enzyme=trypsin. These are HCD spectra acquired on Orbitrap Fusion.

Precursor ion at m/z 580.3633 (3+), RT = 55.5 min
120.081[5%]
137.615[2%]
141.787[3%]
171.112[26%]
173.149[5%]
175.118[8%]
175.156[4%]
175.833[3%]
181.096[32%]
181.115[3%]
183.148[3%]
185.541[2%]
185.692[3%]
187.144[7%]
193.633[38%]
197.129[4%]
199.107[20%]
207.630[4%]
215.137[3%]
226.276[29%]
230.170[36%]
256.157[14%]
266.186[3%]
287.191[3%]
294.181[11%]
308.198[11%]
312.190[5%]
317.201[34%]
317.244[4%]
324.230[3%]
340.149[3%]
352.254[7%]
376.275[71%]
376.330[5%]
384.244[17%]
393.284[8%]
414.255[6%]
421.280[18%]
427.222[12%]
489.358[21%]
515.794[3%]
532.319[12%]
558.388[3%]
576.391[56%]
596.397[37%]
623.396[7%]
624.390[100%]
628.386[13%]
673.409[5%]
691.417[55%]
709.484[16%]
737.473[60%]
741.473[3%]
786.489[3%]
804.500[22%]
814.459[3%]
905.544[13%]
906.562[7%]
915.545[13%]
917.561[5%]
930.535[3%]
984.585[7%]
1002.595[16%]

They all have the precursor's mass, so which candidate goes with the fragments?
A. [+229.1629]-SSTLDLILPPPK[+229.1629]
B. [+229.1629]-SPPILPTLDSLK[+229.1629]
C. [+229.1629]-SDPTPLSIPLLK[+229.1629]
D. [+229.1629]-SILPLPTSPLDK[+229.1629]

[+229.1629]-SPPILPTLDSLK[+229.1629], choice B. Count the b and y ions that match: 2 for A, 11 for B, 3 for C and 2 for D.

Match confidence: secure
Fragment annotation: internal PT-CO (171.112); internal PT-H2O (181.096); internal TL-CO (187.144); internal TL-H2O (197.129); internal PT (199.107); internal TL (215.137); intact tag (230.170); internal LPT-H2O (294.181); internal PPI (308.198); internal LPT (312.190); b1 (317.201); y1 (376.275); b2 (414.255); internal PPIL (421.280); y2 (489.358); y3 (576.391); a4 (596.397); b4 (624.390); y4-H2O (673.409); y4 (691.417); a5 (709.484); b5 (737.473); y5-H2O (786.489); y5 (804.500); y6 (905.544); b7-H2O (917.561); y7-H2O (984.585); y7 (1002.595)